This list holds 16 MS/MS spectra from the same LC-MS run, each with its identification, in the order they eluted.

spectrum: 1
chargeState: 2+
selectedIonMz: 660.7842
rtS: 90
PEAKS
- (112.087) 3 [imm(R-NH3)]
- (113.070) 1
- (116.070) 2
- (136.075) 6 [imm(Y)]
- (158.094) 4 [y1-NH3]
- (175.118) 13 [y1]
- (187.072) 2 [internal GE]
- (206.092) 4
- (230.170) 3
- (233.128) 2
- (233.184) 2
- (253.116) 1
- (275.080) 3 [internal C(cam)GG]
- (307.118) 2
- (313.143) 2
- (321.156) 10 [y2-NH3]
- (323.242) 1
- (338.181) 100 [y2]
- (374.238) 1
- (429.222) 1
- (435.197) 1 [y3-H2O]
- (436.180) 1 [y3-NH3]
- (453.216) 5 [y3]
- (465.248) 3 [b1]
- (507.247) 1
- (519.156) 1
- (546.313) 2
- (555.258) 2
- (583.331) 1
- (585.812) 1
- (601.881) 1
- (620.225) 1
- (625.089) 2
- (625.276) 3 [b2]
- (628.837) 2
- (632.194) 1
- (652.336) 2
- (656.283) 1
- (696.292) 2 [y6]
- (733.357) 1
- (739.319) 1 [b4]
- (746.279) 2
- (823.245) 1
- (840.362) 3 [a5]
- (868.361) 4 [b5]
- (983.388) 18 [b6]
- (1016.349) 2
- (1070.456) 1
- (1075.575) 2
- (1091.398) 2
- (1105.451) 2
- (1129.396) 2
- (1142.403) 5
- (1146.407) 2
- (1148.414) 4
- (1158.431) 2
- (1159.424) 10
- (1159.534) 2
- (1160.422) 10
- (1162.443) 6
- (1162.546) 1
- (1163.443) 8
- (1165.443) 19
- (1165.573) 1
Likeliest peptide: (tmtpro)-C(cam)C(cam)GGEDYR
Conf.: secure, 99%
Elemental formula: C46[13C]7H82N14[15N]2O19S2
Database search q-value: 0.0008

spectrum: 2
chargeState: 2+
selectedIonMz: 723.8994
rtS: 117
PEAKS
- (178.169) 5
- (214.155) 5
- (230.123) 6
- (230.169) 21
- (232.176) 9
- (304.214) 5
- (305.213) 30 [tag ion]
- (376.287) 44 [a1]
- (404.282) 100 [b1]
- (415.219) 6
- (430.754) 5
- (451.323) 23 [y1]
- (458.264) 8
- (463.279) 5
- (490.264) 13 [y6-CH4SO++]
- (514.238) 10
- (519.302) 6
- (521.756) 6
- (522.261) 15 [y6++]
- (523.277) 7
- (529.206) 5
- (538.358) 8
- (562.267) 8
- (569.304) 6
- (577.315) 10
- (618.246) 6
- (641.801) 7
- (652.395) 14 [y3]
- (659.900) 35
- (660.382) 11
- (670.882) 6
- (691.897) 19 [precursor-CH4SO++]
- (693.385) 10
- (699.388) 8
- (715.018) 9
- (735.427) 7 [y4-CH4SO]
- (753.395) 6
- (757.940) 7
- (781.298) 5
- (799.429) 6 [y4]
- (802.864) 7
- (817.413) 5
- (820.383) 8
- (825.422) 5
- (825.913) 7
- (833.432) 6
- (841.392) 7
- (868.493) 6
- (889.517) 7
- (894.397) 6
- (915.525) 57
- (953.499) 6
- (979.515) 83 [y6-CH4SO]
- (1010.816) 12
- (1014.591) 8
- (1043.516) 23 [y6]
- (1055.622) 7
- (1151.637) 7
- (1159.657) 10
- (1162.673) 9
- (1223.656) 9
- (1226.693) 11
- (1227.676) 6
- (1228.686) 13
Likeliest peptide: (tmtpro)-VPM(ox)M(ox)NSK(tmtpro)
Conf.: secure, 99%
Elemental formula: C49[13C]14H109N11[15N]4O18S2
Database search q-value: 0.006

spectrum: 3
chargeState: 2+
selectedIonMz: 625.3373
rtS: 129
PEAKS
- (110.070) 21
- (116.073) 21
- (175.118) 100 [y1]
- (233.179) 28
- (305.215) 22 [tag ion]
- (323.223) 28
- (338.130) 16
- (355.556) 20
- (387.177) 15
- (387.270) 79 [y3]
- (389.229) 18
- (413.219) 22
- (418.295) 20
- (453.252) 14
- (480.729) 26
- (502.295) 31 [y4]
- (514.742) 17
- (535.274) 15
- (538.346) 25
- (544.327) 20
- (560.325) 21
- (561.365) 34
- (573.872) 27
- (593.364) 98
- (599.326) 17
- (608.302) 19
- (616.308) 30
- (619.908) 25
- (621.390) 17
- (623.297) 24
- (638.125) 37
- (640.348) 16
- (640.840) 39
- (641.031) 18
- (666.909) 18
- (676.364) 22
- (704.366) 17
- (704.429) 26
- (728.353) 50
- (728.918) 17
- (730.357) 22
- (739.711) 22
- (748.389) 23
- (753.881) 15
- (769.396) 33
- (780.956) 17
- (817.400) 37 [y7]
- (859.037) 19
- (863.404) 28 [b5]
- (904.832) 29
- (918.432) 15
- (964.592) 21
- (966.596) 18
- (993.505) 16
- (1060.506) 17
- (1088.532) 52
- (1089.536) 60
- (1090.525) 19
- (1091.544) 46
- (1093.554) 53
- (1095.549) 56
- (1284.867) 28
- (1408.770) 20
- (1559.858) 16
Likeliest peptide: (tmtpro)-QEADDIVR
Conf.: secure, 98%
Elemental formula: C46[13C]7H89N13[15N]2O19
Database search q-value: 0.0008

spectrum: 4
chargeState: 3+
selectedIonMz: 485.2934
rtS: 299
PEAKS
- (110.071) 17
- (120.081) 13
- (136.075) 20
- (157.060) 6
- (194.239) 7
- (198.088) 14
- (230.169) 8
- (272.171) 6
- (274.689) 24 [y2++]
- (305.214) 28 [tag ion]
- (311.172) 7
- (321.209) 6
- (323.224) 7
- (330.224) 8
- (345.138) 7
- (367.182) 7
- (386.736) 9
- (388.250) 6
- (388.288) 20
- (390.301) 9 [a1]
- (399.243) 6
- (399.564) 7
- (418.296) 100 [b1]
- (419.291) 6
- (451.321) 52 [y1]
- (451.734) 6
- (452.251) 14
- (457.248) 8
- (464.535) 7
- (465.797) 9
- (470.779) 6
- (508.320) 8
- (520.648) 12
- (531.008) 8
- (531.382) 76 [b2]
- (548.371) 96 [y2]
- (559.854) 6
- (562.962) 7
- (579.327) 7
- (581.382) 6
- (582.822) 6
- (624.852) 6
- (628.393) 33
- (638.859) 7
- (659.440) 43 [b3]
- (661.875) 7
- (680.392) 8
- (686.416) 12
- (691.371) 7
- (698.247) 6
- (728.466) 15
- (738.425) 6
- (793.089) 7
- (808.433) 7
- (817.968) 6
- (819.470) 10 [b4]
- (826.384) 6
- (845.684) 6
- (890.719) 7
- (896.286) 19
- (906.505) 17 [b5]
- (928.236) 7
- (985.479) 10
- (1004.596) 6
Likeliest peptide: (tmtpro)-LLQC(cam)SPK(tmtpro)
Conf.: secure, 99%
Elemental formula: C52[13C]14H114N12[15N]4O17S
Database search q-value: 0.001

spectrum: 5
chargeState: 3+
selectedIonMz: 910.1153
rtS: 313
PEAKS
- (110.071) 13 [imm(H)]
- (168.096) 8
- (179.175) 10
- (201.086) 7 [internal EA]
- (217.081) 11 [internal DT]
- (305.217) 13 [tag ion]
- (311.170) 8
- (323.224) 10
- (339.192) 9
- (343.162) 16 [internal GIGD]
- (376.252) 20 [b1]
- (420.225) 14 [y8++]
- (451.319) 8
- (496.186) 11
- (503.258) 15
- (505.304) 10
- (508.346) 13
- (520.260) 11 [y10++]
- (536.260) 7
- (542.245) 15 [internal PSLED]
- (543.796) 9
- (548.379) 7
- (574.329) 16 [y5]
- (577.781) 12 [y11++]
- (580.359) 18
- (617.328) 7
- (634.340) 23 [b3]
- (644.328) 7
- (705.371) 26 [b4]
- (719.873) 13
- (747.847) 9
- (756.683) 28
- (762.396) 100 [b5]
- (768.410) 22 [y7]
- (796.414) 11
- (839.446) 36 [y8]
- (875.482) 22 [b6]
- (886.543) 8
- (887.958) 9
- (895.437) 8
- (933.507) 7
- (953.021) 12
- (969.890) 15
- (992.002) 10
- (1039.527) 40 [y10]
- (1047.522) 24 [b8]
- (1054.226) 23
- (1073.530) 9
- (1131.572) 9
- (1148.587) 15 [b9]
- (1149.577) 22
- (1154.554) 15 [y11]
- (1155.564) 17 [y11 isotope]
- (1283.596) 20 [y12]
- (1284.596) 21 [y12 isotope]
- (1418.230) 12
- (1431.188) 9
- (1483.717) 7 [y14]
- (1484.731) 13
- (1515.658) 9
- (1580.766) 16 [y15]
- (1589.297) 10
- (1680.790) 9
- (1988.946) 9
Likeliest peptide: (tmtpro)-AEEAGIGDTPSLEDEAAGHVTQAR
Conf.: secure, 99%
Elemental formula: C107[13C]7H183N31[15N]2O44
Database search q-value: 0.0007

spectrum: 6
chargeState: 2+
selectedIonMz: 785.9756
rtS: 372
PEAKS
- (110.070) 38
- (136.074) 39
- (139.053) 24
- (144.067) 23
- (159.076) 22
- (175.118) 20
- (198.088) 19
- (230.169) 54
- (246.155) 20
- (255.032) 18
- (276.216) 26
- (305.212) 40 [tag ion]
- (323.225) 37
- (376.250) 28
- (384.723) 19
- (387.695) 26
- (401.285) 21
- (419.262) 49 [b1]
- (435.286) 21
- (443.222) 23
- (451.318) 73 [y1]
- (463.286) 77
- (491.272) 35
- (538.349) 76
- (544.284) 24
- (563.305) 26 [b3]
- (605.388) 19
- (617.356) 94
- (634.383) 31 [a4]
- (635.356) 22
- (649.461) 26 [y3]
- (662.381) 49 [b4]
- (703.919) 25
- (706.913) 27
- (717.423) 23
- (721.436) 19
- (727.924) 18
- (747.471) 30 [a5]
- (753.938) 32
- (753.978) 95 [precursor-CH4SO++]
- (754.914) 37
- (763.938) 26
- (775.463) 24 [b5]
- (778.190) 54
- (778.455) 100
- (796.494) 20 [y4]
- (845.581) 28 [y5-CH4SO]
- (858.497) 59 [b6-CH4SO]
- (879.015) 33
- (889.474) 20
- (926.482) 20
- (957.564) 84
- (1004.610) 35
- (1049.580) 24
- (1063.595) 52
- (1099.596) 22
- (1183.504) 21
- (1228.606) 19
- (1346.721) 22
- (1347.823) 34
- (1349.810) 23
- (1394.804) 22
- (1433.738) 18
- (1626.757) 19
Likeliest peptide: (tmtpro)-NSGVLM(ox)VVK(tmtpro)
Conf.: probable, 90%
Elemental formula: C57[13C]14H125N13[15N]4O19S
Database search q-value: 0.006

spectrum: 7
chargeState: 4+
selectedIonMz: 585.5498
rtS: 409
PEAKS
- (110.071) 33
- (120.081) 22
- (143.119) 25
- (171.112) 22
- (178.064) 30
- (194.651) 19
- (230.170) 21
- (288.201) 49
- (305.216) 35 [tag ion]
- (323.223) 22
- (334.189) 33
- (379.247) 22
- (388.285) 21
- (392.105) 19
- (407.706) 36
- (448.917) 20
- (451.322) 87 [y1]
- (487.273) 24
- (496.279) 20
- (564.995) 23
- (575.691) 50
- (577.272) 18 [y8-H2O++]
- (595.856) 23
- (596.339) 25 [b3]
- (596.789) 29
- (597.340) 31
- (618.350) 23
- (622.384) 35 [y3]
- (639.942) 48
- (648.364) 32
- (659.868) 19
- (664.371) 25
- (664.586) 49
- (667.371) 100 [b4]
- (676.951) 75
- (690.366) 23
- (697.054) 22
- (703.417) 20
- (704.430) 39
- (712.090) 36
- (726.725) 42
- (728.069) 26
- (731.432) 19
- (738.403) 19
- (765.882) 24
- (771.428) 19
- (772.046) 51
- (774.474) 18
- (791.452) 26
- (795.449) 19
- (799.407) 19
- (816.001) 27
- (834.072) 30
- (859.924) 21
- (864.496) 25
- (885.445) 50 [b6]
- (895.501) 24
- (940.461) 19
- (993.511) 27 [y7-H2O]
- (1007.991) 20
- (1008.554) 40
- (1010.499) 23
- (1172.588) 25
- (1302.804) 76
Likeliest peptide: (tmtpro)-YGAAM(ox)ALGIC(cam)C(cam)AGTGNK(tmtpro)
Conf.: probable, 90%
Elemental formula: C86[13C]14H165N23[15N]4O30S3
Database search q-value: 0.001

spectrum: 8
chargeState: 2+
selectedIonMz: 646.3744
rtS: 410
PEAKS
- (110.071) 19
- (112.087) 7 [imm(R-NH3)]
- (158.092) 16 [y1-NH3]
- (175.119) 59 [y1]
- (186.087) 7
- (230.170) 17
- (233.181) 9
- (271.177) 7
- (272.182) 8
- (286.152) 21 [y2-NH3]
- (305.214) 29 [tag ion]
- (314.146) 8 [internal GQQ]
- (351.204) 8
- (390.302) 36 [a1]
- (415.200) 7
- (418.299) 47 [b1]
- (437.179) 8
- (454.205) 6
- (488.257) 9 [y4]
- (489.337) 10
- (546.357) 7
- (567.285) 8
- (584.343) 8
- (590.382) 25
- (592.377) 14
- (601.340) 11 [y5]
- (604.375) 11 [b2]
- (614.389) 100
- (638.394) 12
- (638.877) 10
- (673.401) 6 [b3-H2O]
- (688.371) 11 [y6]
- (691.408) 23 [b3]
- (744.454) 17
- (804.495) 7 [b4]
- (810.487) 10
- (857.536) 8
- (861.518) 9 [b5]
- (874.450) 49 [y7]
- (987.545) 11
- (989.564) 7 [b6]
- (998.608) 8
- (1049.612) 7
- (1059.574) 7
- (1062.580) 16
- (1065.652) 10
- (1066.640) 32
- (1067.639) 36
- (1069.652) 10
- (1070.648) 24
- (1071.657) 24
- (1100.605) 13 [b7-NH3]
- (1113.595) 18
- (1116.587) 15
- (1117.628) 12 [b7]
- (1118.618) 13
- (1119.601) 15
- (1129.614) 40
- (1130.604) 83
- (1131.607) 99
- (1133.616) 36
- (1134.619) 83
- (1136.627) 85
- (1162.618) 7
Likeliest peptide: (tmtpro)-LWSLGQQR
Conf.: secure, 99%
Elemental formula: C52[13C]7H95N15[15N]2O15
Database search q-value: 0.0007

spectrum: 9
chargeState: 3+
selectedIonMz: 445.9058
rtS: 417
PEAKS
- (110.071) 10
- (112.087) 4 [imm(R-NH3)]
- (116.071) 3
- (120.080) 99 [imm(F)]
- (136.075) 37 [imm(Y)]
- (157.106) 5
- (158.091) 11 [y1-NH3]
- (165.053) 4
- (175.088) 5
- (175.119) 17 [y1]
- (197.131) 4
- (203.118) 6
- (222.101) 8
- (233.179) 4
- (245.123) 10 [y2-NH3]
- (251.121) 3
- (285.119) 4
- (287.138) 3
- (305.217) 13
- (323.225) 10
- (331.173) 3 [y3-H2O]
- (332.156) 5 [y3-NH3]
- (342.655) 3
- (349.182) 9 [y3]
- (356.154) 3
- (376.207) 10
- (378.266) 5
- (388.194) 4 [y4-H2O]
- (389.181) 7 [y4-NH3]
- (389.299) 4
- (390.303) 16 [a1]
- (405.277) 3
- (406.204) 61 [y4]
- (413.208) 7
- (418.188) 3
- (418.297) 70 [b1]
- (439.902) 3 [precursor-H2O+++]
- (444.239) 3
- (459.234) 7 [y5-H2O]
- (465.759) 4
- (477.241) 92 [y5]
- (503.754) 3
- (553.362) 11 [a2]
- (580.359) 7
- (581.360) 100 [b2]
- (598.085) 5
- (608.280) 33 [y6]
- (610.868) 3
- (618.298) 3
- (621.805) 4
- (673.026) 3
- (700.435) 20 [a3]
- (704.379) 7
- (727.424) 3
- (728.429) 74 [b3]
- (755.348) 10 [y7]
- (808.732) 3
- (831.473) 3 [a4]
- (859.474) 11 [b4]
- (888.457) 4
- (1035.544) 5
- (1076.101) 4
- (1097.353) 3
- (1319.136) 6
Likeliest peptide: (tmtpro)-IYFMAGSSR
Conf.: secure, 99%
Elemental formula: C54[13C]7H95N13[15N]2O16S
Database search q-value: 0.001

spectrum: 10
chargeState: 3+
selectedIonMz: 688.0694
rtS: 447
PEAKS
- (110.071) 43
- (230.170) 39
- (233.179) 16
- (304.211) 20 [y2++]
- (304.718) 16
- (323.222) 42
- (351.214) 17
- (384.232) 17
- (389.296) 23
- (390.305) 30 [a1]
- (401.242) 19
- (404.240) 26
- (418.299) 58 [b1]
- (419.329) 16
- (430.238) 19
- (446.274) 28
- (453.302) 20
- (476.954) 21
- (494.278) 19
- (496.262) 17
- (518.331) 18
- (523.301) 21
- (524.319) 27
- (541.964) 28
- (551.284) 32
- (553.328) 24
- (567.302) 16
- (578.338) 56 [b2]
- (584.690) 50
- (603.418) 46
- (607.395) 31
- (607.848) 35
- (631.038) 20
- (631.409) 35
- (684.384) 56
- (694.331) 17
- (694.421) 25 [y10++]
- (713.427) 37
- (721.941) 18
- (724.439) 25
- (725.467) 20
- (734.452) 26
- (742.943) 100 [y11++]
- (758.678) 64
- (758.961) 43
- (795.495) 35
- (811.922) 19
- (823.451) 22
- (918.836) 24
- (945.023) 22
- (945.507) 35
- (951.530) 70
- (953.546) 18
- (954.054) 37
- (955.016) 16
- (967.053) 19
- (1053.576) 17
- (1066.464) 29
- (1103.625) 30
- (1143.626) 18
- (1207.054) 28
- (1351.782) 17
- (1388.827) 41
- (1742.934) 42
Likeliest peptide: (tmtpro)-IC(cam)PPSSLLPADRK(tmtpro)
Conf.: probable, 90%
Elemental formula: C79[13C]14H158N20[15N]4O25S
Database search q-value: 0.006

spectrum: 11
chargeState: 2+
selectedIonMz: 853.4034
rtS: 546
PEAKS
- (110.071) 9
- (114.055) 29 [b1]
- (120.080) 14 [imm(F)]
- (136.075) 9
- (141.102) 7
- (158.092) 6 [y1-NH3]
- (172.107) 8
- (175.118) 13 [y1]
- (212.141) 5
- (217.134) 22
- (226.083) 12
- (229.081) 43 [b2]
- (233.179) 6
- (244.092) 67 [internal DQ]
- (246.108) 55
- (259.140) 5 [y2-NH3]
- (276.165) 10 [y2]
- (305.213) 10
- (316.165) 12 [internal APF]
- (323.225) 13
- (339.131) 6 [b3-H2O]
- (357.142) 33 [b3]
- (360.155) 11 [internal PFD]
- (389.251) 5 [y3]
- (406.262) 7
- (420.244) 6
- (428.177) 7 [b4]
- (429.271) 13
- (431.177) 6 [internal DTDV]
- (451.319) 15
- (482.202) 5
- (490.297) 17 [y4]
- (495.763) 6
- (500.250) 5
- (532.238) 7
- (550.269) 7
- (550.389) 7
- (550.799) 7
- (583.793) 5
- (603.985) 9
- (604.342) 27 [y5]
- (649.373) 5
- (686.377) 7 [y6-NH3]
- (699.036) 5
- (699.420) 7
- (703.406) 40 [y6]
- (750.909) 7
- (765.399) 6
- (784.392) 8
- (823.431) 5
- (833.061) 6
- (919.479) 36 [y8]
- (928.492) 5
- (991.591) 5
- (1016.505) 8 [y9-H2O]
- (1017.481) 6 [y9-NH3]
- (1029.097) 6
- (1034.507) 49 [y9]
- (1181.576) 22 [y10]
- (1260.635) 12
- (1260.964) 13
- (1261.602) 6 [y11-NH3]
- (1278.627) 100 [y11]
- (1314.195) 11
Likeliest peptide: (ac)-ADQAPFDTDVNTLTR
Conf.: secure, 99%
Elemental formula: C72H112N20O28
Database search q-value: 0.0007

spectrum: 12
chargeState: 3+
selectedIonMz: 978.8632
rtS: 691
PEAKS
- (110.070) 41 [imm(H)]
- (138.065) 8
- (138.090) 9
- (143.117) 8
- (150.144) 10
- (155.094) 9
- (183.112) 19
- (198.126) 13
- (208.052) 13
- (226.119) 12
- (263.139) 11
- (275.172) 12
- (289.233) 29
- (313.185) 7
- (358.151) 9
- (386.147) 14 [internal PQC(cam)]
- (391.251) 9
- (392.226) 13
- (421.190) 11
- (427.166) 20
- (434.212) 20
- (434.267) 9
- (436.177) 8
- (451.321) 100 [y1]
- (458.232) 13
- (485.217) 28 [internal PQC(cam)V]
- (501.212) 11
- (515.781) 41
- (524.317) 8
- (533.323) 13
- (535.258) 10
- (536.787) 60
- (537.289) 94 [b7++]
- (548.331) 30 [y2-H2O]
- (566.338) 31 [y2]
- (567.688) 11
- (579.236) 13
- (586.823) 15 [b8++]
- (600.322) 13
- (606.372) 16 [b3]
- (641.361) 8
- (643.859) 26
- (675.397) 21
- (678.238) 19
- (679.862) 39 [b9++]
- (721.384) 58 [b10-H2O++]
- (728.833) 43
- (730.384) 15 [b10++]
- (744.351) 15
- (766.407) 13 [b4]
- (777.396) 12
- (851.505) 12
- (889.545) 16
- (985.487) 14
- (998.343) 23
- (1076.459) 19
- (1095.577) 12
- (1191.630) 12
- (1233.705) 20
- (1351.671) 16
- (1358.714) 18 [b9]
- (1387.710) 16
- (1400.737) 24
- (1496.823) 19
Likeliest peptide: (tmtpro)-SITC(cam)IHGVWTQLPQC(cam)VAIDK(tmtpro)
Conf.: probable, 90%
Elemental formula: C118[13C]14H214N30[15N]4O36S2
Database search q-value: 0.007

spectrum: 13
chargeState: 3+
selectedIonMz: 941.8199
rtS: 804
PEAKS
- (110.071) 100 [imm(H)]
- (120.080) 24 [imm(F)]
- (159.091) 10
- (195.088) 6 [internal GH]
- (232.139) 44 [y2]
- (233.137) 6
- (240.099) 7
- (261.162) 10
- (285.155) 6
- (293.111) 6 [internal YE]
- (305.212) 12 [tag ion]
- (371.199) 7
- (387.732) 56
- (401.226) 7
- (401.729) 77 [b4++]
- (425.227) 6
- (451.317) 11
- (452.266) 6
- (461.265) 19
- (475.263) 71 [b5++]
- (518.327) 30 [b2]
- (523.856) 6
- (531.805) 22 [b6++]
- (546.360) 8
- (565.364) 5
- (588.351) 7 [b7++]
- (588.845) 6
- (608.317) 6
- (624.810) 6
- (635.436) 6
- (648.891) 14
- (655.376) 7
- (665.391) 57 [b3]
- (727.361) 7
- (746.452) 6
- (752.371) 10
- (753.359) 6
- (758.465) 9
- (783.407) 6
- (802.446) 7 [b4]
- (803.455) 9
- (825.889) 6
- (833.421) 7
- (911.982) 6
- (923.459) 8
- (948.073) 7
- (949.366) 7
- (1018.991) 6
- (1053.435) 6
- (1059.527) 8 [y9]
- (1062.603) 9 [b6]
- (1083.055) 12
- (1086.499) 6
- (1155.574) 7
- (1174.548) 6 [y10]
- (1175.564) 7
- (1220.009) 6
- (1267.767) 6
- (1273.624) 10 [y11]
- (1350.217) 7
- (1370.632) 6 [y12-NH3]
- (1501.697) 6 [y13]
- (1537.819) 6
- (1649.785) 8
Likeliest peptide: (tmtpro)-VNFHFILFNNVDGHLYELDGR
Conf.: secure, 99%
Elemental formula: C125[13C]7H192N32[15N]2O35
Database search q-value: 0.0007

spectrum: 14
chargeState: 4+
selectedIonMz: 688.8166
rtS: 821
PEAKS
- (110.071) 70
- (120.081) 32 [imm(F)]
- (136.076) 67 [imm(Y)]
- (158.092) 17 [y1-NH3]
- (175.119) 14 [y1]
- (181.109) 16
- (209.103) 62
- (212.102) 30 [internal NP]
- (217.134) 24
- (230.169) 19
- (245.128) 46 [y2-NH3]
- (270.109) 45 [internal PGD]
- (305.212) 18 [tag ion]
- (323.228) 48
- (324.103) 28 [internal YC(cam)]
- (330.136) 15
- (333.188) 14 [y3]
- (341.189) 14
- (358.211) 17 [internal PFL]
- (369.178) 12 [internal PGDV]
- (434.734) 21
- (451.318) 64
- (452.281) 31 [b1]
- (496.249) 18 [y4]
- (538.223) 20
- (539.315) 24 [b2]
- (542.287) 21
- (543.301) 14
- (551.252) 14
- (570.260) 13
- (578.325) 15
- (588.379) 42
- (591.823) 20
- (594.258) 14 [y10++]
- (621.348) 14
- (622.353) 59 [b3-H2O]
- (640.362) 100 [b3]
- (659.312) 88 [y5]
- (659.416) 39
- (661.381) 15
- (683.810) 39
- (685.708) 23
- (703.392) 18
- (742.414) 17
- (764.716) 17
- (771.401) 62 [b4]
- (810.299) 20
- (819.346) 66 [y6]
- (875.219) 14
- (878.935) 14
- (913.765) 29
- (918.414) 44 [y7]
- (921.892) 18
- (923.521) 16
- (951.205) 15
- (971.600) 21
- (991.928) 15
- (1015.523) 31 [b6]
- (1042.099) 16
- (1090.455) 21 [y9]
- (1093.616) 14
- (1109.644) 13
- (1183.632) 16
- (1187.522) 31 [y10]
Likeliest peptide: (tmtpro)-FSTMPFLYC(cam)NPGDVC(cam)YYASR
Conf.: secure, 99%
Elemental formula: C118[13C]7H179N27[15N]2O35S3
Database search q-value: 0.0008

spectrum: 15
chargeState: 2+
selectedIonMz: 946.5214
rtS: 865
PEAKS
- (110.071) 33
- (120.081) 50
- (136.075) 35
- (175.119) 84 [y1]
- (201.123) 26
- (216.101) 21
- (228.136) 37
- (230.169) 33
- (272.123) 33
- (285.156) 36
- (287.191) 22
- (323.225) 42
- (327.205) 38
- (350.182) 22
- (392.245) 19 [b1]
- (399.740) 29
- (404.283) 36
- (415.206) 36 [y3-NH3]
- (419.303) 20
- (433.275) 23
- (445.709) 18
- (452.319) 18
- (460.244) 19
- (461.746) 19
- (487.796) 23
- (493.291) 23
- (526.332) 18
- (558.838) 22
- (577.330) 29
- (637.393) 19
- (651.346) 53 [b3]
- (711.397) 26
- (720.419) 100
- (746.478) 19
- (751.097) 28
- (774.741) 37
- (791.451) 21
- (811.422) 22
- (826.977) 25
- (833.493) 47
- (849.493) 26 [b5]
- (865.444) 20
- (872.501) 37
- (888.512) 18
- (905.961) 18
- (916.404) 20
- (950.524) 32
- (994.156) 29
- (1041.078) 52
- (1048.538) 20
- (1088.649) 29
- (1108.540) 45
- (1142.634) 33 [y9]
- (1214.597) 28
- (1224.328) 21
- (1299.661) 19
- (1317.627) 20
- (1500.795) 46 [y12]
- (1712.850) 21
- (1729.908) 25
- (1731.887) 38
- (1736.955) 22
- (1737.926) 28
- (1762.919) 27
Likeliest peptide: (tmtpro)-SQMVVQQLLEAWR
Conf.: probable, 90%
Elemental formula: C78[13C]7H139N21[15N]2O23S
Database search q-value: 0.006

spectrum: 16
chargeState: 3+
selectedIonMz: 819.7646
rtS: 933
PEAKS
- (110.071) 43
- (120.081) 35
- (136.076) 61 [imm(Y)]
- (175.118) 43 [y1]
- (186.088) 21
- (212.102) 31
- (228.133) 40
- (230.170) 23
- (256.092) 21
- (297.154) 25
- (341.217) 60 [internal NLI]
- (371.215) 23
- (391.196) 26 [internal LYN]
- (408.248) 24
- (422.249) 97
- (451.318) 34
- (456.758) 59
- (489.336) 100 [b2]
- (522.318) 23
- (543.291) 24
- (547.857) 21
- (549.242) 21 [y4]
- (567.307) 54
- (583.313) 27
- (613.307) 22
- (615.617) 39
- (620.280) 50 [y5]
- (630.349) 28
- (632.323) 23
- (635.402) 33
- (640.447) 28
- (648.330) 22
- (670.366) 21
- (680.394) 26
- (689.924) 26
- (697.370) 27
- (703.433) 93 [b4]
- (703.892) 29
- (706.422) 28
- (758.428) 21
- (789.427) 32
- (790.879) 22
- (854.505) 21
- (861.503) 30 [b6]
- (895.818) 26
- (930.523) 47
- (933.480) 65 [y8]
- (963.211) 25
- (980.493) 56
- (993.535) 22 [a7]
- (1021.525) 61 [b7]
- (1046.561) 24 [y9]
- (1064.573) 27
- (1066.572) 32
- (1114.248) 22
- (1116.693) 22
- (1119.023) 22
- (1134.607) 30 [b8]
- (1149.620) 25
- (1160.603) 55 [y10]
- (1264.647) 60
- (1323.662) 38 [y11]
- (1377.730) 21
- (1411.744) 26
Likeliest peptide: (tmtpro)-ALVDTGC(cam)LYNLISLAC(cam)VDR
Conf.: secure, 99%
Elemental formula: C100[13C]7H178N26[15N]2O33S2
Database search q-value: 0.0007

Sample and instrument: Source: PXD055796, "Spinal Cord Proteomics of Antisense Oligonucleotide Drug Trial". The sample originates from Homo sapiens. Conditions of this sample: run type: fraction series; material: spinal cord tissue; extract: high-pH reversed-phase peptide fraction; fraction: 24. For digestion, trypsin was used. Acquired on Orbitrap Astral with HCD.